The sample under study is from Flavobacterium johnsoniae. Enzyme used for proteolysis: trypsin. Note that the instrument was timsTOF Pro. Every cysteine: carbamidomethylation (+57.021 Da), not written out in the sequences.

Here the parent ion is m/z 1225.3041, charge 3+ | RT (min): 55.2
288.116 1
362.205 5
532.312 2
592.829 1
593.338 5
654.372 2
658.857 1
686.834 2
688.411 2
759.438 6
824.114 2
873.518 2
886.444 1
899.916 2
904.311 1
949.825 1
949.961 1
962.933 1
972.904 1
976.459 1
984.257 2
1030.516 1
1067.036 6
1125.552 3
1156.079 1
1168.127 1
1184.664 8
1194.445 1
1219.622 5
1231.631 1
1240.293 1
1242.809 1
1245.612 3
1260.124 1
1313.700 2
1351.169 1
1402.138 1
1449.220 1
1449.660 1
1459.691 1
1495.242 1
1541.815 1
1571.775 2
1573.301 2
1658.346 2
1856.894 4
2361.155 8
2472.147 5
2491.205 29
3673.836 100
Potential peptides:
1) VDLIETGLIDSDKDGVADLYDLEPNTIAGVAVNTK - 90%
Theoretical neutral mass: 3672.8622 Da
Precursor mass error: +7.7 ppm
Backbone bonds with an ion: 10 of 34
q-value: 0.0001
Observed mass: 3672.890 Da
Order taken from the database: V1-G15, V16-D18, L19-Y20, D21-L22, P24-N25, T26-I27, G29-V30, A31-V32, N33-K35
Marked peaks: [(362.205, "y3 +NTK"), (532.312, "y5 +AV"), (688.411, "y7 +GV"), (759.438, "y8 +A"), (1184.664, "y12"), (592.829, "y12++"), (1313.700, "y13 +E"), (1541.815, "y15 +DL"), (1571.775, "b15"), (1856.894, "b18 +VAD"), (1067.036, "b20++ +LY"), (2361.155, "b22 +DL"), (1245.612, "b23++ +E"), (1351.169, "b25++ +PN"), (1449.220, "b27-H2O++"), (1219.622, "precursor-NH3+++")]